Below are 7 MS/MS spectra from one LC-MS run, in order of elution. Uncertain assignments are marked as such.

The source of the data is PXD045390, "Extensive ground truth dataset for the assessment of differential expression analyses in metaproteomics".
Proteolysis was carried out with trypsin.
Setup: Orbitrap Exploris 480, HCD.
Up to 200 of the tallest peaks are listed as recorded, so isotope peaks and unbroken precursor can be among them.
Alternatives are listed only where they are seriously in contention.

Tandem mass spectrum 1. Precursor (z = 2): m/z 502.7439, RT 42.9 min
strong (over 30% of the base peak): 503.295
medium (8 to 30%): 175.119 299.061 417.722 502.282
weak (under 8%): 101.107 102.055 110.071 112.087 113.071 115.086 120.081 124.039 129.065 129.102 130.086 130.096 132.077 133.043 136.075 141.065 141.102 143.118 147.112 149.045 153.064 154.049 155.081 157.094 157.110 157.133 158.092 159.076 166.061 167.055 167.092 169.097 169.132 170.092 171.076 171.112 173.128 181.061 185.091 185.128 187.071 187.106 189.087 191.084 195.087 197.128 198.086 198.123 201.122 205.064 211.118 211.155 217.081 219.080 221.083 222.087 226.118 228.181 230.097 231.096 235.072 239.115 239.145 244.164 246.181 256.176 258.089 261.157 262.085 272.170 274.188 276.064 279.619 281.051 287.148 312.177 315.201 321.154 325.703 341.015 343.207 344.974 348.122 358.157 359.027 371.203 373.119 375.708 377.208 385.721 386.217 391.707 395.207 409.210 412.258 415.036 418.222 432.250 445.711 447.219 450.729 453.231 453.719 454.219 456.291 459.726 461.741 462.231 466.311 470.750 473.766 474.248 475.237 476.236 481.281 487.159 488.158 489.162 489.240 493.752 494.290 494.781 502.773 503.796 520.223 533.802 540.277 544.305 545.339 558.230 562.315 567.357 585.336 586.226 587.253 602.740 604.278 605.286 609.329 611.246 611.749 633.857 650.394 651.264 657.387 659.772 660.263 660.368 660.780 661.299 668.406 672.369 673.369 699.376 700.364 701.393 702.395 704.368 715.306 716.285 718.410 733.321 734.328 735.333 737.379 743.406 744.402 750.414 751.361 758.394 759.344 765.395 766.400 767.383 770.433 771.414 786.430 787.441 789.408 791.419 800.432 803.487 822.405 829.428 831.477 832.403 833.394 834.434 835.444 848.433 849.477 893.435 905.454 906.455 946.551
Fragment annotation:
102.055 → Imm-E
112.087 → Imm-R-NH3
158.092 → y1-NH3
175.119 → y1
198.086 → b2-CH4SO
262.085 → b2
272.170 → y2
343.207 → y3
456.291 → y4
585.336 → y5
672.369 → y6
673.369 → y6 iso1
715.306 → b7-H2O
716.285 → b7-NH3
733.321 → b7
734.328 → b7 iso1
735.333 → b7 iso2
743.406 → y7
Top hit: NM[Oxidation]ASELAPR, probability 90%
Precursor error: -2.4 ppm | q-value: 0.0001

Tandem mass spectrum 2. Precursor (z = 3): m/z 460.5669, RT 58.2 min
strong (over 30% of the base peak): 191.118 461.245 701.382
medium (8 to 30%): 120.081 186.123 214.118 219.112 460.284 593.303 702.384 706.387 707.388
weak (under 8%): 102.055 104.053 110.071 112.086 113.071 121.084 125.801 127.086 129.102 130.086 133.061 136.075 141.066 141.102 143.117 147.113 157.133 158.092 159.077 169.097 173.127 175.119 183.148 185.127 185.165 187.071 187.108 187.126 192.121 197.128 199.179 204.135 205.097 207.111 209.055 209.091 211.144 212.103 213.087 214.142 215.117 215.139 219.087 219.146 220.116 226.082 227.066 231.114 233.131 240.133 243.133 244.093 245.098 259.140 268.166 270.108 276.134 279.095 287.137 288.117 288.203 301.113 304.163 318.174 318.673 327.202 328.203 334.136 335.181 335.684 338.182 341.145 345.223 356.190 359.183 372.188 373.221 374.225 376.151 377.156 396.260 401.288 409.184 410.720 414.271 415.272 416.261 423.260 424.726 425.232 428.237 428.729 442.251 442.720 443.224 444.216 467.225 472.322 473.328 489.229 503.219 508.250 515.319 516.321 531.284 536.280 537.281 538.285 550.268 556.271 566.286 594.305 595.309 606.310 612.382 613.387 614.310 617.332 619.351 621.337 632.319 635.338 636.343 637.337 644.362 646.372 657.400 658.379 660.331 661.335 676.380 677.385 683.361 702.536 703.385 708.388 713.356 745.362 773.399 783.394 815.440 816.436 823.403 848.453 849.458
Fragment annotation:
102.055 → Imm-E
104.053 → Imm-M
129.102 → y1-H2O
130.086 → y1-NH3
136.075 → Imm-Y
147.113 → y1
215.139 → a2
243.133 → b2
318.174 → y5²⁺
318.673 → y5²⁺ iso1
423.260 → y3
538.285 → y4
614.310 → b6
617.332 → y5-H2O
635.338 → y5
636.343 → y5 iso1
745.362 → b7
823.403 → y7
Top hit: LEKGEGMPDYLK, probability 90%
Precursor error: -1.0 ppm | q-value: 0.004

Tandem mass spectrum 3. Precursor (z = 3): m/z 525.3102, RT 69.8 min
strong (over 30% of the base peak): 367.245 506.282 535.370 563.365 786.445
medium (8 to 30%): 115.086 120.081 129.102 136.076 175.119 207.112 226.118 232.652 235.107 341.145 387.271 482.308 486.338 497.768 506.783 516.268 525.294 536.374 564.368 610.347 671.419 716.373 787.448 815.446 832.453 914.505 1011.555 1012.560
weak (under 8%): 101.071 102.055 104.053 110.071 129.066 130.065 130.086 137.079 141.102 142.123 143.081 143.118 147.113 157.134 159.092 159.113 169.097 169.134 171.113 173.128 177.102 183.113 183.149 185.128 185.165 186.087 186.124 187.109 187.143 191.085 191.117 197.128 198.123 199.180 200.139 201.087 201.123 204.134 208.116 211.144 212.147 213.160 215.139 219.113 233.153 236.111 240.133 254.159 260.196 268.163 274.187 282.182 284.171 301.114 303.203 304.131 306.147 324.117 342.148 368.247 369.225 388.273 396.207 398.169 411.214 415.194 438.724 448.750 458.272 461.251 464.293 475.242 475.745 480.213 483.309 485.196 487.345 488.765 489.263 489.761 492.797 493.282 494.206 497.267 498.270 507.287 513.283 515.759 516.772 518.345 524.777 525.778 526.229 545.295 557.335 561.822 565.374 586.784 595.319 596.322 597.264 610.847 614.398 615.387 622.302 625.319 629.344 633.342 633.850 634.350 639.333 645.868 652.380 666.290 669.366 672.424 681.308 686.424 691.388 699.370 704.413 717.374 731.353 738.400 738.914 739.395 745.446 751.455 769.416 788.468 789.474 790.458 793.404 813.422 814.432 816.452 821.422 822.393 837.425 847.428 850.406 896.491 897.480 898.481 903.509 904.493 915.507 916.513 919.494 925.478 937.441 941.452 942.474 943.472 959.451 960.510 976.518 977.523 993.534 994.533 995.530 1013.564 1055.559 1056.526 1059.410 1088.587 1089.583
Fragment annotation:
101.071 → Imm-Q
169.134 → int PV-CO
175.119 → y1
183.149 → int PL-CO
185.165 → int VL-CO
186.087 → int GQ
197.128 → int PV
198.123 → int PQ-CO
211.144 → int PL
212.147 → int PL iso1
213.160 → int VL
226.118 → int PQ
232.652 → b4²⁺
233.153 → b4²⁺ iso1
254.159 → b2
274.187 → y2
301.114 → int QDG
341.145 → int PQD
342.148 → int PQD iso1
367.245 → b3
368.247 → b3 iso1
387.271 → y3
388.273 → y3 iso1
398.169 → int PQDG
448.750 → y8-H2O²⁺
464.293 → b4
486.338 → y4
487.345 → y4 iso1
497.768 → y9-NH3²⁺
498.270 → y9-NH3²⁺ iso1
506.282 → y9²⁺
506.783 → y9²⁺ iso1
507.287 → y9²⁺ iso2
535.370 → a5
536.374 → a5 iso1
563.365 → b5
564.368 → b5 iso1
565.374 → b5 iso2
614.398 → y5
671.419 → y6
672.424 → y6 iso1
769.416 → y7-NH3
786.445 → y7
787.448 → y7 iso1
896.491 → y8-H2O
897.480 → y8-NH3
898.481 → y8-NH3 iso1
903.509 → b8
914.505 → y8
915.507 → y8 iso1
916.513 → y8 iso2
994.533 → y9-NH3
995.530 → y9-NH3 iso1
1011.555 → y9
1012.560 → y9 iso1
1013.564 → y9 iso2
1088.587 → b10
1089.583 → b10 iso1
Top hit: RPLPVPQDGQVLVR, probability 99%
Precursor error: -0.8 ppm | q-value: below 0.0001
Probable co-eluting peptide: MSGAFVPSVR [z=2] - y4 458.272, b5 494.206, y5 557.335, y9 919.494

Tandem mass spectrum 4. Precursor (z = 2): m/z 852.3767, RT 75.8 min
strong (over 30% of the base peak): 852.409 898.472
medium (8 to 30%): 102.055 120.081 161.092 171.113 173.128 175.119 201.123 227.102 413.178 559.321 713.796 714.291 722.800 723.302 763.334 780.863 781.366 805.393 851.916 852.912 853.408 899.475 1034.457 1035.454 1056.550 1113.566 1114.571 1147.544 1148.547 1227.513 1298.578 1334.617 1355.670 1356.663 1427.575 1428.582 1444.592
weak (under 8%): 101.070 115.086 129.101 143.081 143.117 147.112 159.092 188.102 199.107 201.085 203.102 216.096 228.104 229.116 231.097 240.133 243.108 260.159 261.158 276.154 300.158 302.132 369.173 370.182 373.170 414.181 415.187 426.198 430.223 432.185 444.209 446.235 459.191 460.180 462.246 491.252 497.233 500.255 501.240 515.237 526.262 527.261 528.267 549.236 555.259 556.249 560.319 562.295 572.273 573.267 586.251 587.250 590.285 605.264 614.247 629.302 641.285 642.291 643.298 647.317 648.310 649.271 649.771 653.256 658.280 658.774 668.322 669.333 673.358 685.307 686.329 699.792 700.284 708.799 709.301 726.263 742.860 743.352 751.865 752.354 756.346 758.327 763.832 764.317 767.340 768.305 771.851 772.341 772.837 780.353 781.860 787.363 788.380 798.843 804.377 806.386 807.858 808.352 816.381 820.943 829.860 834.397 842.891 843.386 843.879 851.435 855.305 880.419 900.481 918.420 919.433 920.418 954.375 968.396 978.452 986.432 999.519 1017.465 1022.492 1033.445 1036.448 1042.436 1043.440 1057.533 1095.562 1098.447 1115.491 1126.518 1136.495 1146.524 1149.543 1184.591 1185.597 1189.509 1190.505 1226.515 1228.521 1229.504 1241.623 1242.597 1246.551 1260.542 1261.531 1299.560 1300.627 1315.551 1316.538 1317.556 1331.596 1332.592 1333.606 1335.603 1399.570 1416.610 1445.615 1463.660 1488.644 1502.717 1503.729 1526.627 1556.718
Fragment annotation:
102.055 → Imm-E
120.081 → Imm-F
129.101 → y1-H2O
147.112 → y1
203.102 → a2
231.097 → b2
276.154 → y2
302.132 → b3
373.170 → b4
426.198 → b5-H2O
444.209 → b5
497.233 → b6-H2O
515.237 → b6
586.251 → y4
685.307 → y5
756.346 → y6
843.386 → p-H2O²⁺
968.396 → y8-NH3
978.452 → y9-CH4SO
1042.436 → y9
1043.440 → y9 iso1
1189.509 → y10
1190.505 → y10 iso1
1260.542 → y11
1331.596 → y12
1332.592 → y12 iso1
Top hit: TEAAAAFGNDAVYM[Oxidation]EK, probability 90%
Precursor error: -7.0 ppm | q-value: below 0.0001
Probable co-eluting peptide: AAPEWLDNGTAEEAAR [z=2] - b2 143.081, y1 175.119, b3 240.133, b4 369.173, y4 446.235, y8 804.377, y9 918.420, y10 1033.445, y11 1146.524

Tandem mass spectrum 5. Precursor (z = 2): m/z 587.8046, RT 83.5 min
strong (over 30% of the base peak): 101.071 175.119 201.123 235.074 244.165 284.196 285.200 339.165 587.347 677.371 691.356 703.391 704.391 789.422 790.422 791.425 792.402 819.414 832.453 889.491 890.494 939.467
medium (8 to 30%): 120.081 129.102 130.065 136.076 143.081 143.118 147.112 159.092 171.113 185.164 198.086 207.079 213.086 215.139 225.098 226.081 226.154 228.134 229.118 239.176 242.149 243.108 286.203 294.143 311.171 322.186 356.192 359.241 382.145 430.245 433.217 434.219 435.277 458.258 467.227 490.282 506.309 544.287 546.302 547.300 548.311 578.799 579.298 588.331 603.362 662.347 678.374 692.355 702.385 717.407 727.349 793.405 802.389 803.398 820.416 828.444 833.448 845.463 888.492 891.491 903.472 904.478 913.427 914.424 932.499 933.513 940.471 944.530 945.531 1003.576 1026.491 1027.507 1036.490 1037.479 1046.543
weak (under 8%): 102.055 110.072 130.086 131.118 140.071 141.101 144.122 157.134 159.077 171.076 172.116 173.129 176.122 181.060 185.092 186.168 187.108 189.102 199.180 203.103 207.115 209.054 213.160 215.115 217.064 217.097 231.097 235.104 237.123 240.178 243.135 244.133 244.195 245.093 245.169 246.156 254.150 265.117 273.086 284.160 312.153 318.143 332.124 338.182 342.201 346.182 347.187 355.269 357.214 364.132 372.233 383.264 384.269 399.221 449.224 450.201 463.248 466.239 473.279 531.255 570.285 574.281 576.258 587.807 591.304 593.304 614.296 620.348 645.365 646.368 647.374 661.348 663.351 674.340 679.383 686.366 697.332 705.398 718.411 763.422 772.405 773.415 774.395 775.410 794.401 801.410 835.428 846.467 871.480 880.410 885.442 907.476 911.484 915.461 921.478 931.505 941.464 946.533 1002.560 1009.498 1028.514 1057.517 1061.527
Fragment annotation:
101.071 → a1
120.081 → Imm-F
129.102 → y1-H2O
130.086 → y1-NH3
147.112 → y1
159.092 → Imm-W
215.115 → a2
225.098 → b2-H2O
226.081 → b2-NH3
226.154 → y2-H2O
243.108 → b2
244.165 → y2
245.169 → y2 iso1
338.182 → b3-H2O
339.165 → b3-NH3
346.182 → y5²⁺
356.192 → b3
430.245 → y3
466.239 → b4-H2O
467.227 → b4-NH3
544.287 → y4
576.258 → int QFNW
578.799 → p-H2O²⁺
579.298 → p-H2O²⁺ iso1
587.807 → p²⁺
614.296 → b5-NH3
691.356 → y5
692.355 → y5 iso1
727.349 → b6-H2O
802.389 → y6-NH3
803.398 → y6-NH3 iso1
819.414 → y6
820.416 → y6 iso1
913.427 → b7-H2O
914.424 → b7-H2O iso1
932.499 → y7
1046.543 → y8
Top hit: QNLQFNWPK, probability 99%
Precursor error: +1.3 ppm | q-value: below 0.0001
Probable co-eluting peptide: GLIVSGVLSGNR [z=2] - b2 171.113, y1 175.119, b3 284.196, b4 383.264, y4 433.217, y5 546.302, y6 645.365, y7 702.385, y8 789.422, y9 888.492

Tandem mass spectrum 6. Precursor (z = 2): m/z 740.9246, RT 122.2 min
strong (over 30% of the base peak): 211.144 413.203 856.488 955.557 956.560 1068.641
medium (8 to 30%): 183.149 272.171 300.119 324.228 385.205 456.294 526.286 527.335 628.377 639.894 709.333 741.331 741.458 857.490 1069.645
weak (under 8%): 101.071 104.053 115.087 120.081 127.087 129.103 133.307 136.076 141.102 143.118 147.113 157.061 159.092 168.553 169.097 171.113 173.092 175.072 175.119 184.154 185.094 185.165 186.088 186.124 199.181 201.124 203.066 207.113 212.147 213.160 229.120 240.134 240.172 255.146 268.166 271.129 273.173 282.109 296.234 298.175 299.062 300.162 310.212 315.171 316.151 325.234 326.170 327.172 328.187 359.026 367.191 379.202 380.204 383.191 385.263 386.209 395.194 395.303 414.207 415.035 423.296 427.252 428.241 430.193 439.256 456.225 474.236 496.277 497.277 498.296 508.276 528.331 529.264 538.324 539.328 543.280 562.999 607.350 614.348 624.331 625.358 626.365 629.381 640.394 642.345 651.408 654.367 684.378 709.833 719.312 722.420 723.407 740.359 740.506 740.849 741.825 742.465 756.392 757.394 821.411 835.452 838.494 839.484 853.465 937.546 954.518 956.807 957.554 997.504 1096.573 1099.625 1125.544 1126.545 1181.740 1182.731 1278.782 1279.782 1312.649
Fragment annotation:
173.092 → int TA
175.072 → a2
175.119 → y1
183.149 → int PL-CO
184.154 → int PL-CO iso1
185.165 → int IV-CO
201.124 → int DL-CO
203.066 → b2
211.144 → int PL
212.147 → int PL iso1
213.160 → int IV
229.120 → int DL
255.146 → y2-NH3
272.171 → y2
273.173 → y2 iso1
282.109 → b3-H2O
300.119 → b3
324.228 → int PLI
325.234 → int PLI iso1
326.170 → int DPL
327.172 → int DPL iso1
328.187 → int IVD
395.194 → b4-H2O
413.203 → b4
414.207 → b4 iso1
423.296 → int PLIV
439.256 → int DPLI
456.294 → y4
498.296 → a5
508.276 → b5-H2O
526.286 → b5
527.335 → y5
538.324 → int PLIVD
539.328 → int PLIVD iso1
607.350 → b6-H2O
625.358 → b6
626.365 → b6 iso1
628.377 → y6
629.381 → y6 iso1
639.894 → y12²⁺
640.394 → y12²⁺ iso1
651.408 → int PLIVDL
835.452 → b8-H2O
853.465 → b8
856.488 → y8
857.490 → y8 iso1
937.546 → y9-H2O
954.518 → b9
955.557 → y9
956.560 → y9 iso1
1068.641 → y10
1069.645 → y10 iso1
1278.782 → y12
1279.782 → y12 iso1
Top hit: SDPLIVDLTAALPR, probability 99%
Precursor error: +3.3 ppm | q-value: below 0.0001

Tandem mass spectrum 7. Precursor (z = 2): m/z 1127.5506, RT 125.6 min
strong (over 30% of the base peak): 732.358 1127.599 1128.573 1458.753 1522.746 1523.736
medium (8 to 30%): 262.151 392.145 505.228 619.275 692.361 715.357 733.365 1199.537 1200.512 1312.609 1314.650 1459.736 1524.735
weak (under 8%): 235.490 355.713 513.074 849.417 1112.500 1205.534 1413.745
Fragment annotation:
262.151 → y2
392.145 → b3
505.228 → b4
619.275 → b5
692.361 → y6
732.358 → b6
733.365 → b6 iso1
1112.500 → y10
1199.537 → y11
1312.609 → y12
1458.753 → y14-CH4SO
1522.746 → y14
1523.736 → y14 iso1
1524.735 → y14 iso2
Top hit: DFELNIPIISSAM[Oxidation]DTVTESR, probability 45% or DFELNIPILSSAM[Oxidation]DTVTESR, probability 45%
I/L variants: identical fragment masses.